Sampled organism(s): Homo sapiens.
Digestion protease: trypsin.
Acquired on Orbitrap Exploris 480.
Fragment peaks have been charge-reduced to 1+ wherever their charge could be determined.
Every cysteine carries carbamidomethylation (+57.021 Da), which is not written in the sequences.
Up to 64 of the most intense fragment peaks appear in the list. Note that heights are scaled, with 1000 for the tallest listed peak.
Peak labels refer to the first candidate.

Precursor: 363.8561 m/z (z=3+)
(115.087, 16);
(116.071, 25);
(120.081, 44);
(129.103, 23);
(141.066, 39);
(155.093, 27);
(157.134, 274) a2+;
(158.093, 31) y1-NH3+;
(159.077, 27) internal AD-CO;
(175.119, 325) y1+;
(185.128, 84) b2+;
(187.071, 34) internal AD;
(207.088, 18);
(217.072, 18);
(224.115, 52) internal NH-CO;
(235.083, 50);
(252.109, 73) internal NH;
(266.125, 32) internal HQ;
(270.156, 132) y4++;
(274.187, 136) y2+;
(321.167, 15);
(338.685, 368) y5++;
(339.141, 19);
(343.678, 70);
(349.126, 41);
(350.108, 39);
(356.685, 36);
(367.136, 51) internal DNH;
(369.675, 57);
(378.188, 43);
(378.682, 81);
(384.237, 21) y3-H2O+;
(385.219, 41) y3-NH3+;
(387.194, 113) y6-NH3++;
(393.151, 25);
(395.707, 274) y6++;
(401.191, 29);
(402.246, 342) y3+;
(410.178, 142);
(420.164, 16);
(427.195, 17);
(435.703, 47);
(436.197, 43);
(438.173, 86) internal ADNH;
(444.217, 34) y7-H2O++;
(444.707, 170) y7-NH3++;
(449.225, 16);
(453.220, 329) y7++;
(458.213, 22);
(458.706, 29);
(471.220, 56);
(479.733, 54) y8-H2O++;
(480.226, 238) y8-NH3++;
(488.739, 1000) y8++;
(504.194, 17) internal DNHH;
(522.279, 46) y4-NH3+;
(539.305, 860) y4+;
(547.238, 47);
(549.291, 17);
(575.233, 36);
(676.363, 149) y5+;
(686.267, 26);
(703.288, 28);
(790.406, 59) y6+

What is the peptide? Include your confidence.
- LADNHHQVR, confident, 99%